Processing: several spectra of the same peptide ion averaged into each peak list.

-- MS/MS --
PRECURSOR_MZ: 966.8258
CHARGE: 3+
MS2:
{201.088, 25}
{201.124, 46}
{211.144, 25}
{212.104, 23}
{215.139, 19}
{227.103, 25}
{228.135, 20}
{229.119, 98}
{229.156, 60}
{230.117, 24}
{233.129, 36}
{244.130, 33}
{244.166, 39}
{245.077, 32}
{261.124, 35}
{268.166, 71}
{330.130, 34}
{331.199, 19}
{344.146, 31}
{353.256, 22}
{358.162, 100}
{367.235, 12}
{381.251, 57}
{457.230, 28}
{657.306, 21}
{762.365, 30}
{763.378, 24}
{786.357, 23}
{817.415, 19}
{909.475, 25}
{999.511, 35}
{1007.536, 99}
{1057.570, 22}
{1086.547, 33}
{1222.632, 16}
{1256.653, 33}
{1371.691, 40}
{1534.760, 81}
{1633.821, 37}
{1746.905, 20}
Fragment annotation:
- y2, 244.166
- y3, 331.199
- y7, 763.378
- y9, 999.511
- y10, 1086.547
- y12, 1256.653
- y13, 1371.691
- y14, 1534.760
- y15, 1633.821
- y15++, 817.415
- y16, 1746.905
- y17++, 909.475
- y19++, 1007.536
- b2, 229.119
- b3, 358.162
- b4, 457.230
- b6, 657.306
- b7, 786.357
- a2, 201.124
- int. AE, 201.088
- int. DE, 245.077
- int. PVA, 268.166
- int. AEE, 330.130
- int. DEV, 344.146
- int. VPVA, 367.235
- int. PVAL, 381.251
Putative peptide: LDEVAEEVPVALVYN[+0.9840]GISHVVMMASPK
Conf.: confident
Modified residues: deamidation on N15
Calculated mass: 2897.4555 Da
Backbone bonds with an ion: 17 of 26
Protein: Sulfur carrier protein FdhD (fdhD, P32177)
Location: 34-60
Taxon: Escherichia coli
Order not shown by the fragments: L1-D2, A5-E6, P9-V10, G16-I17, H19-V20, V21-A24, P26-K27

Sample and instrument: The sample was obtained from Escherichia coli. Peptide fragmentation: HCD.